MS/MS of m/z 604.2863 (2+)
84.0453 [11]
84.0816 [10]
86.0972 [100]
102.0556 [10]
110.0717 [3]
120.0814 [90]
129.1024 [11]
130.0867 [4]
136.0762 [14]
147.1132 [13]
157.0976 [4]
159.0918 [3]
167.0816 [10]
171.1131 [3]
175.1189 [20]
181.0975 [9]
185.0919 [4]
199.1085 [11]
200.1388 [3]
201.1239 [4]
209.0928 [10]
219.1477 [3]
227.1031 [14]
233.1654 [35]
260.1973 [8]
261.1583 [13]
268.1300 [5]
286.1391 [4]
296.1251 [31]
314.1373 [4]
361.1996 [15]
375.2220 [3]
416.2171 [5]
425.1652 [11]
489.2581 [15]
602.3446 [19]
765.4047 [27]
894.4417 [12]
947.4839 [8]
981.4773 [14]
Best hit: (fo)-TPSEYIQWR
Estimated confidence: 0.85
PTMs: formylation on the N-terminus
Mass error: -7.4 ppm
Matched intensity: 61%
From protein: Elongation factor 3 (SMACR_03040, A0A8S8ZNZ7)
Protein positions: 763-771
Organism: Sordaria macrospora
Precursor neutral mass: 1206.558 Da
Residues whose order the peaks leave open: T1-P2
Peaks accounted for: [(175.1189, "y1"), (361.1996, "y2"), (489.2581, "y3"), (602.3446, "y4"), (765.4047, "y5"), (894.4417, "y6"), (981.4773, "y7"), (227.1031, "b2"), (314.1373, "b3"), (209.0928, "b2-H2O"), (296.1251, "b3-H2O"), (425.1652, "b4-H2O"), (102.0556, "a1"), (199.1085, "a2"), (286.1391, "a3"), (157.0976, "internal-PS-CO"), (167.0816, "internal-PS-H2O"), (185.0919, "internal-PS"), (84.0453, "Imm-E-H2O"), (86.0972, "Imm-L/I"), (136.0762, "Imm-Y"), (159.0918, "Imm-W")]

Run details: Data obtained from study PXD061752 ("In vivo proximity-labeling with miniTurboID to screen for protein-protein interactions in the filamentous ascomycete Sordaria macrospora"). Taxon: Sordaria macrospora. Conditions of this sample: material: mycelium, biotin affinity-enriched proteins; medium: Biomalt maize medium. Digest: trypsin. Instrument = Q Exactive HF. Fragment m/z values are singly charged equivalents where a charge could be assigned, and as recorded otherwise.